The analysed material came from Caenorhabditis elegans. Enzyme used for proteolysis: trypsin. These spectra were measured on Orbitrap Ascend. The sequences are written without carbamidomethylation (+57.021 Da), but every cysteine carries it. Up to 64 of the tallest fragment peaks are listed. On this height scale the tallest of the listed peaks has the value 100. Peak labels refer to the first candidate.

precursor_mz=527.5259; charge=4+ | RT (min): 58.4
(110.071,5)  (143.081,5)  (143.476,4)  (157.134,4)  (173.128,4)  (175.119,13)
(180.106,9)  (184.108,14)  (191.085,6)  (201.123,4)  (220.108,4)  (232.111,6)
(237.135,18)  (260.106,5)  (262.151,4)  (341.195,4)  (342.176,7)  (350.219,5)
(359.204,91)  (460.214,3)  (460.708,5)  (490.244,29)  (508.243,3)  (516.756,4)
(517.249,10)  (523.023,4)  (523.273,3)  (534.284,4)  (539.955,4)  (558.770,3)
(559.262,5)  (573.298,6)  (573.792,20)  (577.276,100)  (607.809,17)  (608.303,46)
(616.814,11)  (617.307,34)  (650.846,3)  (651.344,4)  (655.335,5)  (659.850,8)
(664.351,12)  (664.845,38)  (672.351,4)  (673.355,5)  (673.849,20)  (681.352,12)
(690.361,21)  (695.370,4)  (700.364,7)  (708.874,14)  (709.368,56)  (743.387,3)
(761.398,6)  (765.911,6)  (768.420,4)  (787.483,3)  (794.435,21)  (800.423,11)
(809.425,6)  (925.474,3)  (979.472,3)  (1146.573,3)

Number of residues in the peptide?
The peptide has 19 residues.

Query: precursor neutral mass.
Result 2106.074 Da; calc: (m/z − 1.00728) × 4.

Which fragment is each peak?
175.119 -> y(1) +R, 262.151 -> y(2) +S, 359.204 -> y(3) +P, 180.106 -> y(3)^2+, 490.244 -> y(4) +M, 577.276 -> y(5) +S, 690.361 -> y(6) +L, 761.398 -> y(7) +A, 237.135 -> b(2) +VH, 350.219 -> b(3) +I, 460.708 -> b(8)^2+, 517.249 -> b(9)^2+ +L, 1146.573 -> b(10) +L, 573.792 -> b(10)^2+, 617.307 -> b(11)^2+ +S, 673.849 -> b(12)^2+ +L, 709.368 -> b(13)^2+ +A, 765.911 -> b(14)^2+ +L, 809.425 -> b(15)^2+ +S, 539.955 -> b(15)^3+, 341.195 -> y(3)-H2O, 342.176 -> y(3)-NH3, 559.262 -> y(5)-H2O, 672.351 -> y(6)-H2O, 743.387 -> y(7)-H2O, 508.243 -> b(9)-H2O^2+, 608.303 -> b(11)-H2O^2+, 664.845 -> b(12)-H2O^2+, 700.364 -> b(13)-H2O^2+, 800.423 -> b(15)-H2O^2+, 523.023 -> precursor-H2O^4+, 523.273 -> precursor-NH3^4+, 173.128 -> int LS-CO, 201.123 -> int LS, 110.071 -> imm. H

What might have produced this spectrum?
VHIN[Deamidated]GCHTLLSLALSMPSR
Match confidence: fairly high, 90%

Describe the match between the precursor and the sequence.
m/z calculated: 527.5251. Resulting error: +1.5 ppm.